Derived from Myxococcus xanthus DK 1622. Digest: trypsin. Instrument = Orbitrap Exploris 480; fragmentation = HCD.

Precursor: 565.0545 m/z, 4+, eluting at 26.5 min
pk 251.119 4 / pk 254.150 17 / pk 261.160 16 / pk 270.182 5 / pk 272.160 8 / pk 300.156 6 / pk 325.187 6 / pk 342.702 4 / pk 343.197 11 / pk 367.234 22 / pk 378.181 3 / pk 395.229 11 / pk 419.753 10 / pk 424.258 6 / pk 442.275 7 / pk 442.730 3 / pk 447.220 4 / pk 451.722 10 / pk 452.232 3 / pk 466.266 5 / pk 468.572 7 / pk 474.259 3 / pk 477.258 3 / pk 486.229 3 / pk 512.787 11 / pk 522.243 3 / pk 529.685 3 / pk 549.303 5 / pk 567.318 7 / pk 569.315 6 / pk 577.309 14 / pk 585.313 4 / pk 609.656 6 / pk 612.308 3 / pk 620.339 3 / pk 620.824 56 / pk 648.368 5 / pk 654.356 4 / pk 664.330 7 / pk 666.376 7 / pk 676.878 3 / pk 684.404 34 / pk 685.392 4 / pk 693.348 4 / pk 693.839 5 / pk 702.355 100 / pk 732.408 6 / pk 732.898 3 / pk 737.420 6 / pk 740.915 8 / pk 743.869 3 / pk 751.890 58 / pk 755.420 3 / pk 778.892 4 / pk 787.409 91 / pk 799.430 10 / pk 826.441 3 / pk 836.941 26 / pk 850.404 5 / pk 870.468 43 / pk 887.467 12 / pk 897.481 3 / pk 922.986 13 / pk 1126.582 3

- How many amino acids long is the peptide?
  It contains 21 residues.

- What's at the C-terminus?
  R, that is, arginine.

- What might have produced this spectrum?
  ELGIATVAVYSEADRSALHVR 99%

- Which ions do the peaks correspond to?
  419.753 [y7^2+], 512.787 [y9^2+], 577.309 [y10^2+], 620.824 [y11^2+], 702.355 [y12^2+], 468.572 [y12^3+], 751.890 [y13^2+], 787.409 [y14^2+], 836.941 [y15^2+], 887.467 [y16^2+], 922.986 [y17^2+], 300.156 [b3], 612.308 [y11-NH3^2+], 693.348 [y12-H2O^2+], 693.839 [y12-NH3^2+], 778.892 [y14-NH3^2+], 395.229 [b4-H2O], 466.266 [b5-H2O], 567.318 [b6-H2O], 666.376 [b7-H2O], 737.420 [b8-H2O], 272.160 [a3], 270.182 [int. VAV], 343.197 [int. GIAT]

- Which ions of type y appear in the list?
  y7, y9, y10, y11, y12, y13, y14, y15, y16 and y17.

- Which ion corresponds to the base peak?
  mz=702.355; ion=y12^2+; description=the last 12 residues (YSEADRSALHVR), charge 2+

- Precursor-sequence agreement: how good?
  A theoretical m/z of 565.0538 puts the error at +1.2 ppm.

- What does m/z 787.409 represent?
  m/z 787.409: y14^2+, the last 14 residues (AVYSEADRSALHVR), charge 2+.